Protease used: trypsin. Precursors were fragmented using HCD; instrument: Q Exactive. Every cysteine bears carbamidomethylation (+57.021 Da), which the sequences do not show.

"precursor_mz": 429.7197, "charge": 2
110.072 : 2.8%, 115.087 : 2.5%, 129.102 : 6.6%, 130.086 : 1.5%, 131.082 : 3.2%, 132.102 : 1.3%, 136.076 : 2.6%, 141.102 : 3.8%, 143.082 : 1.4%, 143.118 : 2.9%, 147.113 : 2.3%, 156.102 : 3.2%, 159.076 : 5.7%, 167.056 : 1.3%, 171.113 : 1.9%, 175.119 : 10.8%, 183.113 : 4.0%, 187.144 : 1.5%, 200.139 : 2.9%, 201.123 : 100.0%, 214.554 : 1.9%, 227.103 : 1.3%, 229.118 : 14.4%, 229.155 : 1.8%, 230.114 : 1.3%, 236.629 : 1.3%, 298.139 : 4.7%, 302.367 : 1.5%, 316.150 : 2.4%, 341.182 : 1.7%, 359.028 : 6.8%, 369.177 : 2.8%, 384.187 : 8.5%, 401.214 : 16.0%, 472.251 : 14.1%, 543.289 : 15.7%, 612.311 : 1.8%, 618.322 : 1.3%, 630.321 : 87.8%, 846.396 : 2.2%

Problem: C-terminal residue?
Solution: The residue is arginine (R).

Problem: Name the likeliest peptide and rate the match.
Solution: DISAAPER
P(correct): 99%

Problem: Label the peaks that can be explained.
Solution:
ion	m/z
a2	201.12
y6	630.32
y3	401.21
y5	543.29
b2	229.12
y4	472.25
y1	175.12
y3-NH3	384.19
internal SA	159.08
b3-H2O	298.14
internal SA-CO	131.08
b4-H2O	369.18
internal AA-CO	115.09
b3	316.15
y6-H2O	612.31
internal AA	143.08
internal SAA	230.11
internal PE	227.10
y4²⁺	236.63